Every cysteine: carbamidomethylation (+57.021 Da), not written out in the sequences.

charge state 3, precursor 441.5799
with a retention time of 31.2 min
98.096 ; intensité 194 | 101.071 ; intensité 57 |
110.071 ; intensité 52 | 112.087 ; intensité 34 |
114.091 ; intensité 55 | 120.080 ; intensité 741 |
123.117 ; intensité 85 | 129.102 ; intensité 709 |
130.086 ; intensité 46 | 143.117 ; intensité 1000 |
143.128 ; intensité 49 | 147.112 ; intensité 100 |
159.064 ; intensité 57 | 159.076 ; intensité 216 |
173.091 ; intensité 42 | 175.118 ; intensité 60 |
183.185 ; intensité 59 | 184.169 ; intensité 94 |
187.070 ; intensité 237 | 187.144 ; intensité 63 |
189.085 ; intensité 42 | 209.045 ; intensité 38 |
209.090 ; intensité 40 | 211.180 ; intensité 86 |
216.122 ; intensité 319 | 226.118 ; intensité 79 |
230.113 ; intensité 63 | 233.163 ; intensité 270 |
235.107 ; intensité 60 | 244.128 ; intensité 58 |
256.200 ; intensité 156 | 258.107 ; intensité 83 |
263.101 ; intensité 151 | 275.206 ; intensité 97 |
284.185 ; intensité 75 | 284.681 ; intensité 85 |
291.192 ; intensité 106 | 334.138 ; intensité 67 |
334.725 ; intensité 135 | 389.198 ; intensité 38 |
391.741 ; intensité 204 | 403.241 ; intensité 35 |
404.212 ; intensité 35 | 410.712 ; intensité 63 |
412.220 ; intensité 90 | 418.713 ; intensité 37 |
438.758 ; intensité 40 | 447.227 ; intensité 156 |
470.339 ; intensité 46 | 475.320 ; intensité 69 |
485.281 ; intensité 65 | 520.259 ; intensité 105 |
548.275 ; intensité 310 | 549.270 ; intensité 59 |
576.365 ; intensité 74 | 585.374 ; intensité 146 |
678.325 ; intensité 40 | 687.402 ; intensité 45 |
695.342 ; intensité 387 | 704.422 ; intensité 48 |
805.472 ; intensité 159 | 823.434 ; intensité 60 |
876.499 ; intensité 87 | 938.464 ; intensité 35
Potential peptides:
- LFDAATQTSIKK | secure, 99%
Precursor mass error: -4.8 ppm
Bonds covered: 7 of 11
Protein match: Transcription-repair-coupling factor (mfd, A0A0K2GJ73)
Position in protein: 214-225
Taxon: Nitrospira moscoviensis
Order not fixed by the main ion series: L1-A4, S9-I10
What each peak is:
98.096 ; intensité 194 [n/a] | 101.071 ; intensité 57 [immonium Q] |
110.071 ; intensité 52 [n/a] | 112.087 ; intensité 34 [n/a] |
114.091 ; intensité 55 [n/a] | 120.080 ; intensité 741 [immonium F] |
123.117 ; intensité 85 [n/a] | 129.102 ; intensité 709 [y1-H2O+] |
130.086 ; intensité 46 [y1-NH3+] | 143.117 ; intensité 1000 [n/a] |
143.128 ; intensité 49 [n/a] | 147.112 ; intensité 100 [y1+] |
159.064 ; intensité 57 [n/a] | 159.076 ; intensité 216 [n/a] |
173.091 ; intensité 42 [n/a] | 175.118 ; intensité 60 [n/a] |
183.185 ; intensité 59 [n/a] | 184.169 ; intensité 94 [n/a] |
187.070 ; intensité 237 [n/a] | 187.144 ; intensité 63 [n/a] |
189.085 ; intensité 42 [n/a] | 209.045 ; intensité 38 [n/a] |
209.090 ; intensité 40 [n/a] | 211.180 ; intensité 86 [n/a] |
216.122 ; intensité 319 [n/a] | 226.118 ; intensité 79 [AAT-H2O internal] |
230.113 ; intensité 63 [n/a] | 233.163 ; intensité 270 [a2+] |
235.107 ; intensité 60 [n/a] | 244.128 ; intensité 58 [AAT internal] |
256.200 ; intensité 156 [n/a] | 258.107 ; intensité 83 [DAA internal] |
263.101 ; intensité 151 [n/a] | 275.206 ; intensité 97 [y2+] |
284.185 ; intensité 75 [n/a] | 284.681 ; intensité 85 [n/a] |
291.192 ; intensité 106 [n/a] | 334.138 ; intensité 67 [FDA internal] |
334.725 ; intensité 135 [n/a] | 389.198 ; intensité 38 [n/a] |
391.741 ; intensité 204 [n/a] | 403.241 ; intensité 35 [y7++] |
404.212 ; intensité 35 [n/a] | 410.712 ; intensité 63 [n/a] |
412.220 ; intensité 90 [n/a] | 418.713 ; intensité 37 [n/a] |
438.758 ; intensité 40 [y8++] | 447.227 ; intensité 156 [b4+] |
470.339 ; intensité 46 [n/a] | 475.320 ; intensité 69 [y4+] |
485.281 ; intensité 65 [n/a] | 520.259 ; intensité 105 [n/a] |
548.275 ; intensité 310 [n/a] | 549.270 ; intensité 59 [n/a] |
576.365 ; intensité 74 [y5+] | 585.374 ; intensité 146 [n/a] |
678.325 ; intensité 40 [n/a] | 687.402 ; intensité 45 [y6-NH3+] |
695.342 ; intensité 387 [n/a] | 704.422 ; intensité 48 [y6+] |
805.472 ; intensité 159 [y7+] | 823.434 ; intensité 60 [n/a] |
876.499 ; intensité 87 [y8+] | 938.464 ; intensité 35 [n/a]

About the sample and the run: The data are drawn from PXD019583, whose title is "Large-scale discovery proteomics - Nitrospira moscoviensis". In terms of species, the sample is from Nitrospira moscoviensis. Conditions of this sample: run type: fraction series; strain: M-1; genome: NZ_CP011801.1; material: cells; medium: NOB mineral salts medium with nitrite; setting: membrane bioreactor, steady state; extract: soluble protein fraction, high pH reversed-phase fractionated; fraction: high pH fraction 5. Cleaved with trypsin. The instrument in this experiment was Q Exactive.